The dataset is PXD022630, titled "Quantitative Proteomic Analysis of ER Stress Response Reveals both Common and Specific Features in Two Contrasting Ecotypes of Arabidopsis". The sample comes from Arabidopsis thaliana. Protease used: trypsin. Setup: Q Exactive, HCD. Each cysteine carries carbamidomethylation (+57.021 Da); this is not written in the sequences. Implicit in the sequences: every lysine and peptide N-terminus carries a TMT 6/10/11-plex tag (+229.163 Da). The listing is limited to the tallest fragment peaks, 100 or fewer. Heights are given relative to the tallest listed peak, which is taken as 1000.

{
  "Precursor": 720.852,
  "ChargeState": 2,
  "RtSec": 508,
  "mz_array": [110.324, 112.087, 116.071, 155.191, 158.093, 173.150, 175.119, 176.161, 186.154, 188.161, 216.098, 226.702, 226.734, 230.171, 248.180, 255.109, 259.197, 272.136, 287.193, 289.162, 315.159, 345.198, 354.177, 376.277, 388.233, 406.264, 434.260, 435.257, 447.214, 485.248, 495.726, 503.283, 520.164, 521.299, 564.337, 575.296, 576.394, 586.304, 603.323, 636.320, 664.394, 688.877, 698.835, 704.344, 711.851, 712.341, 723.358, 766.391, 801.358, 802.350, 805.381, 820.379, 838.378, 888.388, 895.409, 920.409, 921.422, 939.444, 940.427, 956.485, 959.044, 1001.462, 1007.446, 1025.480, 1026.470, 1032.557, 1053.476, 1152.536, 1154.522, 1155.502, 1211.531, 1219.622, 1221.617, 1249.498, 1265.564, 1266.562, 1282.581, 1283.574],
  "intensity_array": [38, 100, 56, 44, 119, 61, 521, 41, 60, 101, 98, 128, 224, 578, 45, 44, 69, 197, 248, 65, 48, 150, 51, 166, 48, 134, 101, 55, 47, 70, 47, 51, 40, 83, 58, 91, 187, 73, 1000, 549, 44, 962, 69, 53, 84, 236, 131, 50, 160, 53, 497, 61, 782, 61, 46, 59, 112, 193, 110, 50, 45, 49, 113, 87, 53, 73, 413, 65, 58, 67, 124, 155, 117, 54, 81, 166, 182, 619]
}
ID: GFSDSDTNVNR, strong, 90%
PTMs: only the fixed ones; Elemental formula: C56[13C]4H94N17[15N]O23; Monoisotopic mass: 1439.6844 Da; Intensity explained: 59%; Bond coverage: 10 of 10; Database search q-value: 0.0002; Observed mass: 1439.689 Da; Residues the ladder does not order: none
Peak annotations: 112.087 is imm(R-NH3), 158.093 is y1-NH3, 175.119 is y1, 216.098 is internal TN, 230.171 is cleaved tag, 259.197 is a1, 272.136 is y2-NH3, 287.193 is b1, 289.162 is y2, 388.233 is y3, 406.264 is a2, 434.260 is b2, 435.257 is b2 iso1, 485.248 is y4-NH3, 503.283 is b3-H2O, 521.299 is b3, 586.304 is y5-NH3, 603.323 is y5, 636.320 is b4, 711.851 is p-H2O 2+, 712.341 is p-NH3 2+, 723.358 is b5, 805.381 is y7, 820.379 is b6-H2O, 838.378 is b6, 920.409 is y8, 921.422 is b7-H2O, 939.444 is b7, 1007.446 is y9, 1025.480 is a8, 1026.470 is a8 iso1, 1053.476 is b8, 1152.536 is b9, 1154.522 is y10, 1266.562 is b10